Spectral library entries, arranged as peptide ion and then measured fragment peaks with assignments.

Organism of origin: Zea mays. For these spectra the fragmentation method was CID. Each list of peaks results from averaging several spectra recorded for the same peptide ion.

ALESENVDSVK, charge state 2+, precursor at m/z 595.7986
185.13 36.5 (b2)
314.17 11.8 (b3)
333.21 20.2 (y3)
442.15 8.3
448.24 31.7 (y4)
541.22 12.1
547.30 16.6 (y5)
644.32 8.7 (y6-NH3)
661.35 35.4 (y6)
772.37 8.6 (y7-H2O)
790.39 33.7 (y7)
859.41 9.5 (y8-H2O)
877.42 97.0 (y8)
988.45 29.6 (y9-H2O)
988.48 24.5
1006.46 100.0 (y9)
Match confidence: high

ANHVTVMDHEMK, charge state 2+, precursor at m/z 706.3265
278.15 21.8 (y2)
323.14 57.9 (b3)
389.17 18.3
405.18 12.1 (b4-NH3)
422.21 28.0 (b4)
505.24 20.0 (b5-H2O)
523.26 15.7 (b5)
544.25 26.1 (y4)
545.24 20.9 (y9++)
567.75 52.0 (b10++)
613.78 56.4 (y10++)
622.33 17.8 (b6)
659.27 25.8 (y5)
670.80 16.7 (y11++)
680.28 23.0
684.30 14.8
688.80 19.3
697.31 37.1 (p-H2O++)
697.81 58.8 (p-NH3++)
698.30 33.5
701.37 8.8
713.28 18.6
753.36 14.2 (b7)
790.31 32.0 (y6)
868.39 29.0 (b8)
889.38 35.4 (y7)
900.92 8.9
944.38 8.9
949.42 9.6
961.40 8.4
972.41 14.6 (y8-H2O)
990.42 100.0 (y8)
1089.49 37.4 (y9)
1091.49 15.7
1134.49 14.4 (b10)
Match confidence: high